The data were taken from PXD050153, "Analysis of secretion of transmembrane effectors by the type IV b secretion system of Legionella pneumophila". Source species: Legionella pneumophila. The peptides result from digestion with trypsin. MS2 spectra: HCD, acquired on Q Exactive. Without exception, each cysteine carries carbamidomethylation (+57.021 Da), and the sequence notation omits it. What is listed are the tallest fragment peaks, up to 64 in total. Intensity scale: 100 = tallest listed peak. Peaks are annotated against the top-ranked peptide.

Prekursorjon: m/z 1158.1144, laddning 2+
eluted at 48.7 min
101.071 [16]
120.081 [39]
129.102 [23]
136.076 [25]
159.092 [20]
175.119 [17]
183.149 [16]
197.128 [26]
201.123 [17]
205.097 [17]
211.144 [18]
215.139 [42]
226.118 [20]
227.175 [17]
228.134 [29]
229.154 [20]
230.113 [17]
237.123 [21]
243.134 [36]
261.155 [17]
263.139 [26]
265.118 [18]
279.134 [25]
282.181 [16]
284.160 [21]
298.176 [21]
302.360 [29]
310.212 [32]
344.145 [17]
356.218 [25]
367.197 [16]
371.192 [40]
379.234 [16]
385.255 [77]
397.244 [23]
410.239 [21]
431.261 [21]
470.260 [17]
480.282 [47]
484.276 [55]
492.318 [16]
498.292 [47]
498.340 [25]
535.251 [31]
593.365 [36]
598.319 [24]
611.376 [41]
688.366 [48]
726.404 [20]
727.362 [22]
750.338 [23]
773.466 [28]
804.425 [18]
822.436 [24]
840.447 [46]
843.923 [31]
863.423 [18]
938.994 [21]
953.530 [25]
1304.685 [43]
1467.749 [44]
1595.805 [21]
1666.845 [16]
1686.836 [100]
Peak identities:
101.07,imm. Q
129.10,y1-H2O
197.13,b2-H2O
215.14,b2
261.16,y2
298.18,int SLP
310.21,b3-H2O
431.26,y4
498.29,b5-H2O
611.38,b6-H2O
843.92,y15++
1686.84,y15
Proposed peptide: LTLTSLPQEELNTMALEAVNK
Certainty: weak